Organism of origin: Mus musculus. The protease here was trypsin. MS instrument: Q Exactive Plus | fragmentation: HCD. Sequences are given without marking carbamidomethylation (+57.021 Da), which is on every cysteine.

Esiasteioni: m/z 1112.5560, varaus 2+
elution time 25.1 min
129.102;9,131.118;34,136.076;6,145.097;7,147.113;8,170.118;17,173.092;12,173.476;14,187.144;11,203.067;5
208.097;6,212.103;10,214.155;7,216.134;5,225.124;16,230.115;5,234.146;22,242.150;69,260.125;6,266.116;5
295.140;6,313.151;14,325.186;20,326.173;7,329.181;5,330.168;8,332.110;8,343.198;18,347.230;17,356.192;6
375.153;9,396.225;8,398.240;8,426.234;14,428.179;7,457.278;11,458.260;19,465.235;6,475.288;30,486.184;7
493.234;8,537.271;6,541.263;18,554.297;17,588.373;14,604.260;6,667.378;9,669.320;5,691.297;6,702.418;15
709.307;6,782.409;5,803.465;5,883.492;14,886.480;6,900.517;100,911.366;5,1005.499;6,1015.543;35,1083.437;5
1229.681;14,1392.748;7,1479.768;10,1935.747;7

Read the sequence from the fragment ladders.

A neutral mass of 2223.097 Da follows from the precursor at m/z 1112.5560 with charge 2+.

Reading from the C-terminal end, the y series starts at water plus a proton (19.018):
y1 147.113: +128.095 = K
y2 234.146: +87.033 = S
y3 347.230: +113.084 = L/I
y4 475.288: +128.058 = Q
y5 588.373: +113.085 = L/I
y6 702.418: +114.045 = N
y7 803.465: +101.047 = T
y8 900.517: +97.052 = P
y9 1015.543: +115.026 = D
y(n) 1229.681: +214.138 = perhaps L/I + T (order unknown)
y(n) 1392.748: +163.067 = Y
y(n) 1479.768: +87.020 = S
The gap from the last y ion to the whole peptide (MH+) is 744.34, which corresponds to an open gap

b ladder (N-terminus first), start = proton (1.007):
b2 242.150: +241.143 = perhaps L/I + Q (order unknown)
b3 343.198: +101.048 = T

The complement of y 1479.768 lies 402.15 from b 343.198: an open gap

Combined: <gap 241.143>T<gap 402.15>SY<gap 214.138>DPTNLQLSK. These steps give only the mass of each gap. L = Leu or Ile.

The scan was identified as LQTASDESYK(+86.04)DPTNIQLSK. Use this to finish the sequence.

Gap 241.143 -> LQ (241.143)
Gap 402.15 -> ASDE (402.139)
Gap 214.138 -> K(+86.04) (214.132)
The peptide's calculated mass is 2223.091 Da.

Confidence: 90%
Peak assignments:
129.102	y1-H2O
136.076	Imm-Y
145.097	TA-CO internal
147.113	y1
173.092	TA internal
203.067	SD internal
212.103	QT-H2O internal
214.155	a2
216.134	y2-H2O
225.124	b2-NH3
230.115	QT internal
234.146	y2
242.150	b2
260.125	TAS internal
295.140	PTN-H2O internal
313.151	PTN internal
325.186	b3-H2O
326.173	b3-NH3
329.181	TNI internal
330.168	K(+86.04)D internal
332.110	SDE internal
343.198	b3
347.230	y3
356.192	NIQ internal
375.153	TASD internal
396.225	b4-H2O
426.234	PTNI internal
428.179	DPTN internal
457.278	y4-H2O
458.260	y4-NH3
465.235	SYK(+86.04) internal
475.288	y4
493.234	YK(+86.04)D internal
554.297	PTNIQ internal
588.373	y5
667.378	PTNIQL internal
702.418	y6
803.465	y7
883.492	y8-NH3
900.517	y8
1015.543	y9
1229.681	y10
1392.748	y11
1479.768	y12